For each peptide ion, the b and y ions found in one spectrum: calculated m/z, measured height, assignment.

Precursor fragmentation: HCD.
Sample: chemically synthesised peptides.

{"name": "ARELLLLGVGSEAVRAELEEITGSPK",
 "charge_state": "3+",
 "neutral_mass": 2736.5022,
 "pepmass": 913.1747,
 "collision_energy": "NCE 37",
 "mz_values": [147.113,228.146,244.166,331.198,357.188,388.219,433.777,470.272,483.311,489.267,583.356,602.351,696.440,731.393,750.407,782.962,809.524,818.481,860.436,866.546,883.002,886.955,939.544,965.000,965.614,1004.065,1021.542,1022.636,1068.587,1078.084,1109.668,1125.129,1134.626,1173.600,1175.652,1191.168,1204.163,1247.679,1309.747,1408.816],
 "intensity_values": [22,3,100,12,3,10,2,2,1,10,6,5,7,1,2,8,7,2,2,14,14,2,5,4,3,23,3,2,50,2,2,9,4,3,5,5,17,23,2,3],
 "label": ["y1","b2","y2","y3","b3","y4","b8(2+)","b4","b9(2+)","y5","b5","y6","b6","y7","y14(2+)","b15(2+)","b7","b16(2+)","y8","b8","b17(2+)","y17(2+)","b18(2+)","y19(2+)","b9","b19(2+)","y20(2+)","b10","b20(2+)","y21(2+)","b11","b21(2+)","y22(2+)","y11","b22(2+)","y23(2+)","b23(2+)","b24(2+)","b13","b14"]}

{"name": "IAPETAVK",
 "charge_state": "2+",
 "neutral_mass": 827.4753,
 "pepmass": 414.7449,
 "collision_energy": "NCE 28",
 "mz_values": [147.113,185.128,246.181,317.218,322.684,358.203,418.266,547.309,644.361,715.398],
 "intensity_values": [4,20,1,2,100,3,8,6,56,8],
 "label": ["y1","b2","y2","y3","y6(2+)","y7(2+)","y4","y5","y6","y7"]}

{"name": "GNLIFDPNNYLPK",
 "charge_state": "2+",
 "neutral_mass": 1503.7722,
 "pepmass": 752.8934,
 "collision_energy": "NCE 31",
 "mz_values": [147.113,172.072,244.166,285.156,357.250,398.240,423.229,520.313,545.308,634.356,748.399,845.452,960.479,1107.547,1220.631],
 "intensity_values": [3,58,25,100,7,11,4,3,1,2,1,49,17,41,9],
 "label": ["y1","b2","y2","b3","y3","b4","y7(2+)","y4","b5","y5","y6","y7","y8","y9","y10"]}

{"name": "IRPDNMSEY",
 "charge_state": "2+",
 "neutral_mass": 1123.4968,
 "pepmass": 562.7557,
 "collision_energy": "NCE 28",
 "mz_values": [182.081,270.192,298.661,311.124,364.181,398.156,407.697,472.219,482.272,596.315,727.356,814.388,855.319,943.430],
 "intensity_values": [75,17,2,5,4,3,8,6,9,30,43,46,8,100],
 "label": ["y1","b2","b5(2+)","y2","b6(2+)","y3","b7(2+)","b8(2+)","b4","b5","b6","b7","y7","b8"]}

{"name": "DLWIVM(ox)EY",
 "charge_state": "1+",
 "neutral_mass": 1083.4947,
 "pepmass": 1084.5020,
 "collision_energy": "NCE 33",
 "mz_values": [229.118,311.124,415.198,458.159,528.282,557.228,627.350,774.385,903.428],
 "intensity_values": [8,3,100,21,34,9,8,2,2],
 "label": ["b2","y2","b3","y3","b4","y4","b5","b6","b7"]}

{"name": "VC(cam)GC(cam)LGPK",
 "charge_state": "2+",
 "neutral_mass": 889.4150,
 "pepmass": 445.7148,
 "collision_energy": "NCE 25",
 "mz_values": [244.166,260.106,301.187,396.181,414.271,574.302,631.323,791.354],
 "intensity_values": [4,25,7,43,3,3,100,70],
 "label": ["y2","b2","y3","y7(2+)","y4","y5","y6","y7"]}

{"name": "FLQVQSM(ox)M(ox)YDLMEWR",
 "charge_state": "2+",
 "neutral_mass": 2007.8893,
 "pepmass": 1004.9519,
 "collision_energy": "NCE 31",
 "mz_values": [175.119,261.160,361.198,389.218,488.287,490.241,616.345,621.281,703.377,734.365,761.312,849.392,850.413,1012.456,1159.491,1160.511,1306.526,1393.558,1521.617,1620.686],
 "intensity_values": [13,35,33,100,19,18,5,7,1,12,1,6,4,7,18,8,8,35,13,6],
 "label": ["y1","b2","y2","b3","b4","y3","b5","y4","b6","y5","y11(2+)","y6","b7","y7","y8","b9","y9","y10","y11","y12"]}

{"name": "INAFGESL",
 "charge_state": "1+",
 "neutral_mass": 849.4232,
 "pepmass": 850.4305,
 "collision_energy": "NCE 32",
 "mz_values": [132.102,219.134,228.134,299.171,348.177,446.240,503.261,552.266,623.304,632.304,719.336],
 "intensity_values": [4,16,68,100,3,4,3,13,5,6,5],
 "label": ["y1","y2","b2","b3","y3","b4","b5","y5","y6","b6","b7"]}

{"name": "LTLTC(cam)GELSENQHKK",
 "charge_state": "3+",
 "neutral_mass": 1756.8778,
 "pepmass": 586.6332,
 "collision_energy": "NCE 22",
 "mz_values": [215.139,429.271,492.267,585.299,665.314,715.838,772.380,822.904],
 "intensity_values": [25,2,1,7,19,46,100,33],
 "label": ["b2","b4","y8(2+)","y10(2+)","y11(2+)","y12(2+)","y13(2+)","y14(2+)"]}